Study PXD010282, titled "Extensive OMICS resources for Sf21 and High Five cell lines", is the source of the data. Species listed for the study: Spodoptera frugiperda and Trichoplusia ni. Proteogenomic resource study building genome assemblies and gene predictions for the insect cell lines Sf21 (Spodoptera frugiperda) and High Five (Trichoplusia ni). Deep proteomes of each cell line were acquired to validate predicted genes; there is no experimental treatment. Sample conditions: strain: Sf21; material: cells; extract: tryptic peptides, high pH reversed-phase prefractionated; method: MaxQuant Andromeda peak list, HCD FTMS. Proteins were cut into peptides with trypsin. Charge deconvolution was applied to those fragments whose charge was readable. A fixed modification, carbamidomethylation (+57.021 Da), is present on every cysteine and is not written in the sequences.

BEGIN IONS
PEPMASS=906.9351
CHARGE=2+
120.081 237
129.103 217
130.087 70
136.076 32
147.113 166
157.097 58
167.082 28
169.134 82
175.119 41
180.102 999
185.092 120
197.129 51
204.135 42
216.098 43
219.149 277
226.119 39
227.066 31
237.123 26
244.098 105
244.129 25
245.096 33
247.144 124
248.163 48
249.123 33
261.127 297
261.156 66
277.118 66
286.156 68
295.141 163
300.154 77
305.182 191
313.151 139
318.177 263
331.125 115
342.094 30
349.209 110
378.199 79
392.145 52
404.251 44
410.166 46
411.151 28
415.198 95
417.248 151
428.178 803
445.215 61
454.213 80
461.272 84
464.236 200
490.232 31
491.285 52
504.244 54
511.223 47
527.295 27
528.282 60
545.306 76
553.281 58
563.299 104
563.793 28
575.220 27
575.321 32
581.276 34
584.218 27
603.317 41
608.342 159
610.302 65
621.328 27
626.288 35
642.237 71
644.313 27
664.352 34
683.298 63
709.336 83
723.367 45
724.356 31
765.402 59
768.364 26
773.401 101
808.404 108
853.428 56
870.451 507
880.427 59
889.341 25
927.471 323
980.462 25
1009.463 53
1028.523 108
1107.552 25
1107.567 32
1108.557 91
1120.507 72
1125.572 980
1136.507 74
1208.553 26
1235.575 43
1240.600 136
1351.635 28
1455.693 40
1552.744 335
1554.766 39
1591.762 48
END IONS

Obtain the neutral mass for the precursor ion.
1811.856 Da, which is the difference m/z − 1.00728 multiplied by 2.

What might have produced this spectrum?
- IM(ox)PSQDPTGPPMQVGNK (confident)

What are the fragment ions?
129.103 y1-H2O, 130.087 y1-NH3, 147.113 y1, 197.129 b2-CH4SO, 244.129 y2-NH3, 261.127 b2, 261.156 y2, 295.141 PSQ-H2O internal, 313.151 PSQ internal, 318.177 y3, 331.125 SQD internal, 417.248 y4, 428.178 PSQD internal, 445.215 b4, 454.213 PPMQ internal, 464.236 y9 2+, 528.282 y5-NH3, 545.306 y5, 553.281 PPMQV internal, 581.276 PTGPPM internal, 610.302 PPMQVG internal, 768.364 y15-NH3 2+, 773.401 y7, 853.428 y8-NH3, 870.451 y8, 927.471 y9, 1028.523 y10, 1107.567 y11-H2O, 1108.557 y11-NH3, 1120.507 b11-NH3, 1125.572 y11, 1240.600 y12, 1351.635 y13-NH3, 1455.693 y14

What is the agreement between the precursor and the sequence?
Error in ppm: +0.6 (calculated m/z 906.9346).

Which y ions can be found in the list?
y1, y2, y3, y4, y5, y7, y8, y9, y10, y11, y12 and y14.